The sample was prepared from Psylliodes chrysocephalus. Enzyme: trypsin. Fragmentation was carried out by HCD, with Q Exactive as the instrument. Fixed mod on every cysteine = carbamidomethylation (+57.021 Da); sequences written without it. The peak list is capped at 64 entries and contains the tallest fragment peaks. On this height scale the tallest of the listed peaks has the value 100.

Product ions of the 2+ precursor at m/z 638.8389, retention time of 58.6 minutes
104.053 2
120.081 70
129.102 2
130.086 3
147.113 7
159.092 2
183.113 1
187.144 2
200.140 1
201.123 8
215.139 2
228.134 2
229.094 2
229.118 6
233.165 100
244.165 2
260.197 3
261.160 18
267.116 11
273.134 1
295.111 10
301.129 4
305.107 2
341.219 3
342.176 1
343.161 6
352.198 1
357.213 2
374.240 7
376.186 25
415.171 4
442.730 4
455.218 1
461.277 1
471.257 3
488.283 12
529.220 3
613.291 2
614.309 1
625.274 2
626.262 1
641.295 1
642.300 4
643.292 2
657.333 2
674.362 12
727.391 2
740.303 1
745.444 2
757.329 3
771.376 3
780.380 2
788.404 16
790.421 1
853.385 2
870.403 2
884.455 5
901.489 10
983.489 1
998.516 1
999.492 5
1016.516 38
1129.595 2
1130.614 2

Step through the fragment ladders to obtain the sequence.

A precursor at m/z 638.8389 with charge 2+ means a neutral mass of 1275.663 Da.

From the C-terminus, the y series, with water plus one proton (19.018) as its origin:
y1 147.113: +128.095 = K
y2 260.197: +113.084 = L/I
y3 374.240: +114.043 = N
y4 488.283: +114.043 = N
y5 674.362: +186.079 = W
y6 788.404: +114.042 = N
y7 901.489: +113.085 = L/I
y8 1016.516: +115.027 = D
y9 1129.595: +113.079 = L/I
From the last y ion to the whole peptide (MH+): 147.08 = F

The b series goes from the N-terminus, and its starting value is a proton (1.007):
b2 261.160: +260.153 = possibly F + L/I
b3 376.186: +115.026 = D

With a calculated mass of 1275.661 Da, FIDLNWNNIK is the matched peptide. The mass differences alone cannot distinguish L from I.

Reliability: 0.99
Peaks accounted for: Imm-F 120.081 | y1-H2O+ 129.102 | y1-NH3+ 130.086 | y1+ 147.113 | Imm-W 159.092 | int. LN-CO 200.140 | int. ID-CO 201.123 | int. LN 228.134 | int. NN 229.094 | int. ID 229.118 | a2+ 233.165 | y2+ 260.197 | b2+ 261.160 | int. NW-CO 273.134 | int. NW 301.129 | int. NNI 342.176 | int. DLN 343.161 | y3-NH3+ 357.213 | y3+ 374.240 | b3+ 376.186 | int. NWN 415.171 | y7-NH3++ 442.730 | b4-H2O+ 471.257 | y4+ 488.283 | y5-NH3+ 657.333 | y5+ 674.362 | b6-H2O+ 771.376 | y6+ 788.404 | y7-NH3+ 884.455 | y7+ 901.489 | y8-NH3+ 999.492 | y8+ 1016.516 | y9+ 1129.595